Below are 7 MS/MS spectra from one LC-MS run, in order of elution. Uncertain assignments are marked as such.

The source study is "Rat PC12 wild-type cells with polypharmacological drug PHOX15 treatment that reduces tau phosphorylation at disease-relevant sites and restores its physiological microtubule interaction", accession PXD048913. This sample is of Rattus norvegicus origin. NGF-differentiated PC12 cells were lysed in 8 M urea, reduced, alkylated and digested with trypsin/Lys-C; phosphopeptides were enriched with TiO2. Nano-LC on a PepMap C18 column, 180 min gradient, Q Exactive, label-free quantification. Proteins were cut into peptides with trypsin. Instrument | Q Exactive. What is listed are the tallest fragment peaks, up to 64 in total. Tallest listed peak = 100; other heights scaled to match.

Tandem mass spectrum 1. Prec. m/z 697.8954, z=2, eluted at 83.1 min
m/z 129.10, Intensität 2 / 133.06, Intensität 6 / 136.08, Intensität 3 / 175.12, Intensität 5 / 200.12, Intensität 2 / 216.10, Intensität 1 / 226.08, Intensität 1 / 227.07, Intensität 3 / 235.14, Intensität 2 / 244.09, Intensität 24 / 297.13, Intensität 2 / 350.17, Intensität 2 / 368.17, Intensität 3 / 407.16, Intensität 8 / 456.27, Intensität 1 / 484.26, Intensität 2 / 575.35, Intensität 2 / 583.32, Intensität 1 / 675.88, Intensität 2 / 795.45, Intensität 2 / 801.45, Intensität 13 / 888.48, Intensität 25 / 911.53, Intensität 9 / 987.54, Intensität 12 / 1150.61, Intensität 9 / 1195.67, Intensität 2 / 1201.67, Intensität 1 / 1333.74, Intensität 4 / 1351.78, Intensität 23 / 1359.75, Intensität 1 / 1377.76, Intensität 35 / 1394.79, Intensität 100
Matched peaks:
y1	175.12
b1	200.12
b2-NH3	297.13
b3-NH3	368.17
y8++	456.27
b4	484.26
y5-NH3	583.32
b7	795.45
y8	911.53
y11	1195.67
parent	1394.79
Peptide matches:
* [+43.0058]-RNAVPITPTLNR - tentative, 40%

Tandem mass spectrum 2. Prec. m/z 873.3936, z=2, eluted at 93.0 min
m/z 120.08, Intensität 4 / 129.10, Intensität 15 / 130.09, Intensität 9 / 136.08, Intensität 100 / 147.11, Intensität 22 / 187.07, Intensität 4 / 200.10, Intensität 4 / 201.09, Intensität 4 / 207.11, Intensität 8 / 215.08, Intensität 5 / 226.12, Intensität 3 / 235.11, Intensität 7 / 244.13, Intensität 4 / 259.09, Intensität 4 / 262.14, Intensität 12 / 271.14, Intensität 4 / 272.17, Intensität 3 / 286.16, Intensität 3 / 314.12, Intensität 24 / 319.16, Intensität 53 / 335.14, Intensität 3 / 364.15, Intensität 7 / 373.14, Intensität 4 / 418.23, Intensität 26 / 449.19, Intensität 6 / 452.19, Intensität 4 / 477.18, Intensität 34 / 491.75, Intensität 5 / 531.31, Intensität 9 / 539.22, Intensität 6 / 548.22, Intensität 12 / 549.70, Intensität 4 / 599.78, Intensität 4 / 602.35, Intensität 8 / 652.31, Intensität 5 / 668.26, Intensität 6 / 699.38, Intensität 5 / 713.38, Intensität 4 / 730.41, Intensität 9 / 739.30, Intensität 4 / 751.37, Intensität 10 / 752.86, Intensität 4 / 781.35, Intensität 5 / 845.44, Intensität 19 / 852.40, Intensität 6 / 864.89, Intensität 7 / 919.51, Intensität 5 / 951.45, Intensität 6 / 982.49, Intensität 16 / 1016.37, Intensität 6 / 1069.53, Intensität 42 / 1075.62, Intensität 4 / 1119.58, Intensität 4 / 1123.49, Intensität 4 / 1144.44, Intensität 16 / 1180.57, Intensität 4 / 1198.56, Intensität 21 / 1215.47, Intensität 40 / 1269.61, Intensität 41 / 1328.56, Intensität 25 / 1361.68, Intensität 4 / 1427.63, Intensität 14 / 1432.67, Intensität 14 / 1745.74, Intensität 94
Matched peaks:
y1-H2O	129.10
y1-NH3	130.09
Y immonium	136.08
y1	147.11
QA internal	200.10
AE internal	201.09
AY-CO internal	207.11
a2	215.08
AY internal	235.11
y2-H2O	244.13
y2	262.14
b3	314.12
y3	319.16
YAE internal	364.15
y4	418.23
HDQA internal	452.19
b4	477.18
y9++	491.75
y5	531.31
b5	548.22
y11++	599.78
y6	602.35
y7-NH3	713.38
y7	730.41
y8	845.44
parent-NH3++	864.89
y9	982.49
b9	1016.37
y10	1069.53
b10	1144.44
y11-H2O	1180.57
y11	1198.56
b11	1215.47
y12	1269.61
b12	1328.56
b13	1427.63
y13	1432.67
Peptide matches:
* C[+39.9949]VAYAESHDQALVGDK - leaning, 70%

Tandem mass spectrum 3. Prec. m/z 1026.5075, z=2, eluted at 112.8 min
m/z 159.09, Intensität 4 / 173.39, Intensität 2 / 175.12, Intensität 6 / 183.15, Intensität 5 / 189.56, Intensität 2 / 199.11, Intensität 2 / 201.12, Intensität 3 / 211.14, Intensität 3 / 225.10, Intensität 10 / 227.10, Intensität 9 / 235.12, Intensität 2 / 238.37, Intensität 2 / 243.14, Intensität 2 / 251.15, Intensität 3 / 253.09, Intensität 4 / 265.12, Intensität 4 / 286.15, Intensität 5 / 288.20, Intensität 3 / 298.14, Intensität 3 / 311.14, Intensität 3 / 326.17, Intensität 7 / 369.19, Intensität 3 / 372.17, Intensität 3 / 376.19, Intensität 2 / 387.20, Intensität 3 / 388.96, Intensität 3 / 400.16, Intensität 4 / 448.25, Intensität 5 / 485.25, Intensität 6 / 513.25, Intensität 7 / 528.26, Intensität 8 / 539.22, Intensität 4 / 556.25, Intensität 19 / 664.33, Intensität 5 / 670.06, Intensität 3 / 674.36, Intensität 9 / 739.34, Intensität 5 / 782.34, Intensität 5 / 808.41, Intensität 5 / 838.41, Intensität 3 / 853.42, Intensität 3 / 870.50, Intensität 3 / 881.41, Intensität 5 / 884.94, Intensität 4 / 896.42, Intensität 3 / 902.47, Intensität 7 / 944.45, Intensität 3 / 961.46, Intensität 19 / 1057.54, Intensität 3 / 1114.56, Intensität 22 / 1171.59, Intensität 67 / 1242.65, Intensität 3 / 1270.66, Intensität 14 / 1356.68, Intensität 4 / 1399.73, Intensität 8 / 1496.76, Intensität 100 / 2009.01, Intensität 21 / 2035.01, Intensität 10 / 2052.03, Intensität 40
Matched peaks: none made
Peptide matches: unknown

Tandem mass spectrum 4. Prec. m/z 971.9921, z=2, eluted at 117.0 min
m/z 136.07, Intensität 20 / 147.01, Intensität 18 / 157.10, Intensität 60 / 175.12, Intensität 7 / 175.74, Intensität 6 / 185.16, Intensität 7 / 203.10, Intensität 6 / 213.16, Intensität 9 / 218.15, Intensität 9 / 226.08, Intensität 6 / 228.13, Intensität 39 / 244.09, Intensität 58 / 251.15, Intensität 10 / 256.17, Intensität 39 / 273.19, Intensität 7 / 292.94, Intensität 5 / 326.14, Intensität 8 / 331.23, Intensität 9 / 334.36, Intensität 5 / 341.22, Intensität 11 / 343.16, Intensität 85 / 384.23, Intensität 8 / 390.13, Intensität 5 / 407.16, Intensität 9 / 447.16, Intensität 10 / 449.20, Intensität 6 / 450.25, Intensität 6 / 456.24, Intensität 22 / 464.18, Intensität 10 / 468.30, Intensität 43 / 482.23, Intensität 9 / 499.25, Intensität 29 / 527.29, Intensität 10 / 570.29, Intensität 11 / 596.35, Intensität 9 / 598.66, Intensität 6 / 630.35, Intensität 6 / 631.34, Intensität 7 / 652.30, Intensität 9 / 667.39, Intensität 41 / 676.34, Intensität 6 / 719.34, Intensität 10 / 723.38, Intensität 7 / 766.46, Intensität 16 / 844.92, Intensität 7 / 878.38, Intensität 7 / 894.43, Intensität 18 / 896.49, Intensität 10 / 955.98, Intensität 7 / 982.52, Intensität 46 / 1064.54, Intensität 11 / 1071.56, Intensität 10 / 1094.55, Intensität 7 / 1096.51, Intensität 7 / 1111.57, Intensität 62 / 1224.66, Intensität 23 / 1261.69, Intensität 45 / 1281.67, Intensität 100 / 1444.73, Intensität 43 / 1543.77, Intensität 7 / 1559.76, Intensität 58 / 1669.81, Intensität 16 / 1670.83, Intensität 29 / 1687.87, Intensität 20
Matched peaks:
Y immonium	136.07
b1	157.10
y2	218.15
VQ internal	228.13
QD internal	244.09
HL internal	251.15
b2	256.17
y3	331.23
VQD internal	343.16
b3	384.23
QDY internal	407.16
DYGL internal	449.20
AQHL internal	450.25
QDYG internal	464.18
y4	468.30
b4-NH3	482.23
b4	499.25
y5	596.35
y6	667.39
b6	719.34
y7	766.46
y9	982.52
y10-NH3	1094.55
y10	1111.57
y11	1224.66
y12	1281.67
y13	1444.73
y14	1559.76
y15-H2O	1669.81
y15-NH3	1670.83
Peptide matches:
* [+43.0058]-LVQDYGLESEVAQHLAK - fairly confident, 85%
Formula: C85H135N23O29
Intensity explained: 73%
Taxon: Rattus norvegicus
Stretches of unproven order: S9-E10, A16-K17

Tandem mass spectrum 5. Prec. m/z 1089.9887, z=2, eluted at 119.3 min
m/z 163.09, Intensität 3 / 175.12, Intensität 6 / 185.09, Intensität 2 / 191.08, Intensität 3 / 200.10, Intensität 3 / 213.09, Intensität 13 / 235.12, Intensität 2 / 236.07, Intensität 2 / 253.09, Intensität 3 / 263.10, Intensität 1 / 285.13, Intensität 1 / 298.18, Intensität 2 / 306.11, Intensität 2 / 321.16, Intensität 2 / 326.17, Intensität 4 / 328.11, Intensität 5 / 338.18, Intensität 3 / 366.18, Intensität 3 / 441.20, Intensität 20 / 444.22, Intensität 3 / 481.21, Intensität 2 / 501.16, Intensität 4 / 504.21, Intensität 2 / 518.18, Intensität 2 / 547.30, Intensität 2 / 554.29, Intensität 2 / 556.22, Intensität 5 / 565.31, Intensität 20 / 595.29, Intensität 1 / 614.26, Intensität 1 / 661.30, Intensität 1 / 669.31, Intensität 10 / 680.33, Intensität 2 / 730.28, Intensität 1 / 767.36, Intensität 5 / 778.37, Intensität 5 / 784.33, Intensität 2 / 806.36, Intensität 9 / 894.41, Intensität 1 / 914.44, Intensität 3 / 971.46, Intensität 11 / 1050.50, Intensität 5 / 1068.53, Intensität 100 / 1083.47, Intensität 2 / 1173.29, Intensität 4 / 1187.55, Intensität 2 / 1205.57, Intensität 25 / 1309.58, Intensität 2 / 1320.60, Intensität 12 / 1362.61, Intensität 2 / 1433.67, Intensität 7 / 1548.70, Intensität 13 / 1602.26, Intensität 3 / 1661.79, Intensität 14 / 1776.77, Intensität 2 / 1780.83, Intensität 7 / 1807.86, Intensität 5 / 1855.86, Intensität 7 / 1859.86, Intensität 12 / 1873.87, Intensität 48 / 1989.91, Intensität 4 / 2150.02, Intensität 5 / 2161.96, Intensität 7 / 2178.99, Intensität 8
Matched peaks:
a1	163.09
y1	175.12
DP-CO internal	185.09
b1	191.08
DP internal	213.09
HP internal	235.12
DH internal	253.09
b2	306.11
y2-NH3	321.16
PDL internal	326.17
DPD internal	328.11
y2	338.18
LDH internal	366.18
DPDL internal	441.20
DLDH internal	481.21
PGFSD internal	504.21
b4	518.18
y4-H2O	547.30
y4	565.31
PDLDLD internal	669.31
y5	680.33
y6	767.36
y7	914.44
y8	971.46
y9-H2O	1050.50
y9	1068.53
y10-H2O	1187.55
y10	1205.57
y11	1320.60
y12	1433.67
y13	1548.70
y14	1661.79
y16-H2O	1855.86
y16	1873.87
Peptide matches:
* [+43.0058]-FDPDLDLDHPGFSDQVYR - fairly confident, 90%
Formula: C97H135N25O33
Intensity explained: 77%
Taxon: Rattus norvegicus
Stretches of unproven order: P3-D4, Q15-V16

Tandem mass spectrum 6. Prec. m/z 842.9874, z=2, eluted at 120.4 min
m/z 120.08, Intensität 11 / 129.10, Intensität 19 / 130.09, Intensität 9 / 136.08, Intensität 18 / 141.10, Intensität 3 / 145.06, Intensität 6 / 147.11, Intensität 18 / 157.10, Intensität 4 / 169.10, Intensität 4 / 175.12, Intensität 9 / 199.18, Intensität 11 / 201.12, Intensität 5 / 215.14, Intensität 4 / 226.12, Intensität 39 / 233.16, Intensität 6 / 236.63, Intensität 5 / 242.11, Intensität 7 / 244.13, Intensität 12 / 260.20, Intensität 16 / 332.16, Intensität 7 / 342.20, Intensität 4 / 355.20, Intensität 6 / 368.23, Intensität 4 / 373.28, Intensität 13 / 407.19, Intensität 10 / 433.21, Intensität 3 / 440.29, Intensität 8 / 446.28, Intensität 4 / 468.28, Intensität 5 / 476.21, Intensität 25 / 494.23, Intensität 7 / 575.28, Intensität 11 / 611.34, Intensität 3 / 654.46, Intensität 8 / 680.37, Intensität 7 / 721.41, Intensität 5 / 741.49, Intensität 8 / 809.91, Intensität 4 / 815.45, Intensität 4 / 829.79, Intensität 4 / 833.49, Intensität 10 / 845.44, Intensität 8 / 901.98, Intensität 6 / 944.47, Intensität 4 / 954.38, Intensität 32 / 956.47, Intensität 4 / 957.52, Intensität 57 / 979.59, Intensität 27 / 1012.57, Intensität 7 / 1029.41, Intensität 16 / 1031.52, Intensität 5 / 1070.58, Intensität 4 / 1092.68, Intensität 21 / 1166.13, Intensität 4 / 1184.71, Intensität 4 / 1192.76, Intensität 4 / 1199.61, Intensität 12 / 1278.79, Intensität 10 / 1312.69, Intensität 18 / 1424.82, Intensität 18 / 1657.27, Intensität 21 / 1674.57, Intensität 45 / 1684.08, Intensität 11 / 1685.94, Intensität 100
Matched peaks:
y1-H2O	129.10
y1-NH3	130.09
Y immonium	136.08
b1	145.06
y1	147.11
b2-H2O	226.12
b2	244.13
y2	260.20
y3	373.28
b3	407.19
b4-H2O	476.21
b4	494.23
b5-H2O	575.28
y6	654.46
y13++	721.41
y7	741.49
b8	944.47
y9	979.59
b9	1031.52
y10	1092.68
b11	1199.61
y12	1278.79
b12	1312.69
y13-NH3	1424.82
Peptide matches:
* [+43.0058]-TVYSVLHTSPAILLK - fairly confident, 90%
Formula: C78H129N19O22
Intensity explained: 42%
Taxon: Rattus norvegicus
Stretches of unproven order: H7-T8, P10-A11

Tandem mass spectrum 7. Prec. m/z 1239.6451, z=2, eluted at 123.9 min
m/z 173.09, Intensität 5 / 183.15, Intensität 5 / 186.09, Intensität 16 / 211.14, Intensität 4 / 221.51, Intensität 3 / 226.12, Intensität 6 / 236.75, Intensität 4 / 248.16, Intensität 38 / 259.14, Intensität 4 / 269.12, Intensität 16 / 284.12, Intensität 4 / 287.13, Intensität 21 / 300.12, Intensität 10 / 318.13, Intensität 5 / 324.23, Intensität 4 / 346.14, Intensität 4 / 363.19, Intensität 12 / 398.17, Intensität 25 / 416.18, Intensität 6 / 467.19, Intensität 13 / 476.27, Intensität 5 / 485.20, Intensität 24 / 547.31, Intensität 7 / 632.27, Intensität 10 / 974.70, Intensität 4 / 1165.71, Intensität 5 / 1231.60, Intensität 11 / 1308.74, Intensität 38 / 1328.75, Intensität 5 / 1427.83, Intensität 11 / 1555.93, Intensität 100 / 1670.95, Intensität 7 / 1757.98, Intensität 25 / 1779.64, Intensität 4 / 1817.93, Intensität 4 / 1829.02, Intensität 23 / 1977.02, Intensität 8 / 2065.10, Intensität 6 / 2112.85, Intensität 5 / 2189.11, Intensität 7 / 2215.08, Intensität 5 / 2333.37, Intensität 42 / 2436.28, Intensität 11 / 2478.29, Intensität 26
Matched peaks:
AT internal	173.09
PI-CO internal	183.15
b2	186.09
PI internal	211.14
y2	248.16
a3	259.14
b3-H2O	269.12
b3	287.13
SDP internal	300.12
PIL internal	324.23
y3	363.19
b4-H2O	398.17
b4	416.18
y4	476.27
b5-H2O	485.20
y5	547.31
b6-H2O	632.27
y12-NH3	1328.75
y14	1555.93
y15	1670.95
y16	1757.98
y17	1829.02
parent	2478.29
Peptide matches:
* [+43.0058]-AATESFASDPILYRPVAVALDTK - fairly confident, 90%
Formula: C111H176N28O36
Intensity explained: 67%
Stretches of unproven order: A1-A2, S5-F6, P10-V18, T22-K23